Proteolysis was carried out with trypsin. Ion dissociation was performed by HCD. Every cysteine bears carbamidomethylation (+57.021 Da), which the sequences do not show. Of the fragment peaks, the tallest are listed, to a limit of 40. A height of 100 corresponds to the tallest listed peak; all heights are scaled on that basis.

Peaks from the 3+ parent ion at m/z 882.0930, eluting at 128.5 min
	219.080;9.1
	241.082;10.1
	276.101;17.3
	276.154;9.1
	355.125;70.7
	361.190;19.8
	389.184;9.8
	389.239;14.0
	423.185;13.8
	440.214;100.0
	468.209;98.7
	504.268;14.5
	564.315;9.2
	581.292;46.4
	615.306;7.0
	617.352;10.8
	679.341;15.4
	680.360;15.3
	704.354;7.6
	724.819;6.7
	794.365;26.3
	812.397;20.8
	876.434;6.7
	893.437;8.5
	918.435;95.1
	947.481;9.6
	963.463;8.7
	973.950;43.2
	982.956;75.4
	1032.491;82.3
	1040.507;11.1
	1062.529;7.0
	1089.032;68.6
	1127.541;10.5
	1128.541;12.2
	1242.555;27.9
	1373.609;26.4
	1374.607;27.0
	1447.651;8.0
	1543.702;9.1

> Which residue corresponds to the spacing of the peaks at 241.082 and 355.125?
That is a gap of 114.043, so it matches asparagine (N) (residue mass 114.043).

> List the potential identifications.
(-17.03)-QENILVEPDTDEQRDYVIDLEK
Confidence: near certain

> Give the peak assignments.
b2 at 241.082; y2 at 276.154; b3 at 355.125; y3 at 389.239; a4 at 440.214; b4 at 468.209; y4 at 504.268; b5 at 581.292; y5 at 617.352; b6 at 680.360; y11 2+ at 704.354; y13 2+ at 812.397; y15 2+ at 918.435; y16-H2O 2+ at 973.950; y16 2+ at 982.956; y17 2+ at 1032.491; y18 2+ at 1089.032

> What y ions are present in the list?
y2, y3, y4, y5, y11, y13, y15, y16, y17 and y18.

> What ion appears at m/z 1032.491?
m/z 1032.491 is due to y17 2+, that is, the last 17 residues (VEPDTDEQRDYVIDLEK), charge 2+.